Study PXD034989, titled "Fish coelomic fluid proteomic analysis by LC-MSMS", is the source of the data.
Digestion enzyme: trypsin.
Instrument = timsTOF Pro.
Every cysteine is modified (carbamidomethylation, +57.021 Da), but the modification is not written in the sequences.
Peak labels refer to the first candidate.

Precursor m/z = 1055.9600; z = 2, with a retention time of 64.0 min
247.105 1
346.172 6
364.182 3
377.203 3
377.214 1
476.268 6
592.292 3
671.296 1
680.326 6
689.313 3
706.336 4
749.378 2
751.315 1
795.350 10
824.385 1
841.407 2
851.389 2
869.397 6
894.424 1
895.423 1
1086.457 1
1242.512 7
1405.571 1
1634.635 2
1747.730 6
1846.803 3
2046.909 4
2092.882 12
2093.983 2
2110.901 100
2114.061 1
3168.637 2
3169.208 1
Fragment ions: 247.11: b2-H2O; 346.17: b3-H2O; 364.18: b3; 377.20: y3; 476.27: y4; 592.29: b5; 680.33: y6; 689.31: b6-NH3; 706.34: b6; 751.32: y13-H2O++; 795.35: y7; 841.41: a7; 851.39: b7-H2O; 869.40: b7; 894.42: y8; 895.42: y8 isotope; 1086.46: b9; 1242.51: y11; 1405.57: y12; 1634.64: y14; 1747.73: y15; 1846.80: y16; 2110.90: prec
Likeliest peptide: YTVIDNYGCMVDGM[+15.9949]VTEK
Estimated confidence: 99%
Modified residues: oxidation on M14 | Chemical formula: C89H139N21O32S3 | Calculated monoisotopic mass: 2109.9057 Da | Bonds covered: 12 of 17 | Source protein: Zona pellucida glycoprotein 3c (zp3c, A0A8C9XZZ0) | Residues: 288-305